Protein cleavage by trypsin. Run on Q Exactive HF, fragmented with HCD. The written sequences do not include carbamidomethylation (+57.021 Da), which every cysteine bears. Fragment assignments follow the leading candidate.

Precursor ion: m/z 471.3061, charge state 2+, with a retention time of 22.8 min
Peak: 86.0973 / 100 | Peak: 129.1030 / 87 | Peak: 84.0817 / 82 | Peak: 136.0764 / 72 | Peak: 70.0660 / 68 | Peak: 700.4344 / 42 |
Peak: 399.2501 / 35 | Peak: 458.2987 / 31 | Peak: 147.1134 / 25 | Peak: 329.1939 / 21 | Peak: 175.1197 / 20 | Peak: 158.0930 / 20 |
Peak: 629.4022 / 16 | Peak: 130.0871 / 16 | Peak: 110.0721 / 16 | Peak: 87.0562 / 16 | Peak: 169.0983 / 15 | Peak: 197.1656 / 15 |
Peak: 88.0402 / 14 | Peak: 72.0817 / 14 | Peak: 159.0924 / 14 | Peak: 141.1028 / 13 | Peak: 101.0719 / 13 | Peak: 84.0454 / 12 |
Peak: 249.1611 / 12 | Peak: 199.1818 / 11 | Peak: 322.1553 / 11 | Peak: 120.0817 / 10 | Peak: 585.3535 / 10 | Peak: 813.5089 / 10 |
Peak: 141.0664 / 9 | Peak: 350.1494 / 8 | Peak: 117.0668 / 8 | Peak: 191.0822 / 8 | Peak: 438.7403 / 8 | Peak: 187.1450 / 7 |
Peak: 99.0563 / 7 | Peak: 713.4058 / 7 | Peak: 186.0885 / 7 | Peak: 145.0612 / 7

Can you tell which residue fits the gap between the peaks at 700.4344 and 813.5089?
The distance between the peaks is 113.0745, which fits the residue mass of leucine or isoleucine (L/I), 113.0841.

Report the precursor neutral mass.
Neutral mass: 940.598 Da; formula: (m/z − 1.00728) × 2.

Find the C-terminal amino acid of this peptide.
Lysine, K.

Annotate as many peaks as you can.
{"y1": 147.1134, "y4": 458.2987, "y6": 700.4344, "y7": 813.5089, "y1-H2O": 129.1030, "y1-NH3": 130.0871, "immonium P": 70.0660, "immonium E-H2O": 84.0454, "immonium K-NH3": 84.0817, "immonium L/I": 86.0973}

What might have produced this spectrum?
KILEPTLK [confident]

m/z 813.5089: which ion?
Peak m/z 813.5089 -> y7: the last 7 residues (ILEPTLK), charge 1+.